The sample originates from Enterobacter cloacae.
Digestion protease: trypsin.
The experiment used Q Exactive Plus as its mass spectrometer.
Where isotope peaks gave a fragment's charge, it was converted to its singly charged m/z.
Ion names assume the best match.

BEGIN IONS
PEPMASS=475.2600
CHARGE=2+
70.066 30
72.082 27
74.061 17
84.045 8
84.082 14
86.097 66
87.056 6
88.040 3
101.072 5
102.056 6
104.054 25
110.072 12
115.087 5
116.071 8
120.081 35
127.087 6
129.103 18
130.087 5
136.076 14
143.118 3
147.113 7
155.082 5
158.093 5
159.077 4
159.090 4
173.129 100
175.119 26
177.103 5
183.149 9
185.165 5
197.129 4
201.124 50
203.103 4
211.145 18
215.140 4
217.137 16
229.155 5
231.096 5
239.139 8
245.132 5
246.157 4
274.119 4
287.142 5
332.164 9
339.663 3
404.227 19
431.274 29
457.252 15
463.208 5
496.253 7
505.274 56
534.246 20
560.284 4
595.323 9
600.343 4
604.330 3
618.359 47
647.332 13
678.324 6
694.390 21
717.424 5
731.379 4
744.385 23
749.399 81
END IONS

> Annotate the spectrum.
74.061 (immonium T); 86.097 (immonium L/I); 104.054 (immonium M); 158.093 (y1-17); 159.077 (TG internal); 173.129 (a2); 175.119 (y1); 197.129 (LT-18 internal); 201.124 (b2); 215.140 (LT internal); 217.137 (IM-28 internal); 245.132 (IM internal); 246.157 (y2); 332.164 (b3); 404.227 (y4); 505.274 (y5); 600.343 (y6-18); 618.359 (y6); 749.399 (y7)

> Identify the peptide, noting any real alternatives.
1. SIMLTGTAR (high)